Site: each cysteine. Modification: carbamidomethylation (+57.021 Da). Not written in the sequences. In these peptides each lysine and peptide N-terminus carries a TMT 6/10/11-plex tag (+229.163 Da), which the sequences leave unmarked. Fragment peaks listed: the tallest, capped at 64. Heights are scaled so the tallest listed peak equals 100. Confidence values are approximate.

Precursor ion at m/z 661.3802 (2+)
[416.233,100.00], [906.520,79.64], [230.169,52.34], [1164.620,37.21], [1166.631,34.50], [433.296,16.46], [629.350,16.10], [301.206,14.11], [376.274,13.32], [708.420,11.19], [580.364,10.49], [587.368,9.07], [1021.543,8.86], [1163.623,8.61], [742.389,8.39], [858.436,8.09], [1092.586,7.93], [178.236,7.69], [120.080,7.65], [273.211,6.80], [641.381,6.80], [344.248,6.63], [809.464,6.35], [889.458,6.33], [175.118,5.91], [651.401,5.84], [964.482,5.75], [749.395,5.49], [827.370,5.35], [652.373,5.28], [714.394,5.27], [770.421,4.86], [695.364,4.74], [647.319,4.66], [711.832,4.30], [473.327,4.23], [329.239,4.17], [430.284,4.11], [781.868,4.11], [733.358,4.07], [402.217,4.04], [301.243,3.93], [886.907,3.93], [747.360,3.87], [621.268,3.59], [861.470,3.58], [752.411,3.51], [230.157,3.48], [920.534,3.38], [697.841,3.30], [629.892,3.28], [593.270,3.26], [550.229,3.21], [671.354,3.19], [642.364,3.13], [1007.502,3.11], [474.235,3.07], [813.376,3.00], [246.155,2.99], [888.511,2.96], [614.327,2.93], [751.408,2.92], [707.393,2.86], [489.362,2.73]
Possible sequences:
  ADPTGAFGK - high, 99%
Modified residues: only the fixed ones
Formula: C54[13C]8H98N12[15N]2O17
Precursor error: +1.1 ppm
Matched intensity: 58%
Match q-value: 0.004
Organism: Felis catus
Neutral mass: 1320.746 Da
Peaks accounted for: immonium F 120.08 | whole tag 230.17 | a1 273.21 | b1 301.21 | y1 376.27 | b2 416.23 | y2 433.30 | int(PTGAF) 474.24 | y3 580.36 | b4 614.33 | y4 651.40 | precursor-H2O(2+) 652.37 | b5 671.35 | y5 708.42 | a6 714.39 | b6 742.39 | y6 809.46 | y7-H2O 888.51 | b7 889.46 | y7 906.52 | y8 1021.54

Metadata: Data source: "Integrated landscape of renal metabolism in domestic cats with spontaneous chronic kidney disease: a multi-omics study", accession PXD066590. Organism of origin: Felis catus. Peptides were produced with trypsin as the protease. The mass spectrometer used for acquisition was Orbitrap Fusion Lumos.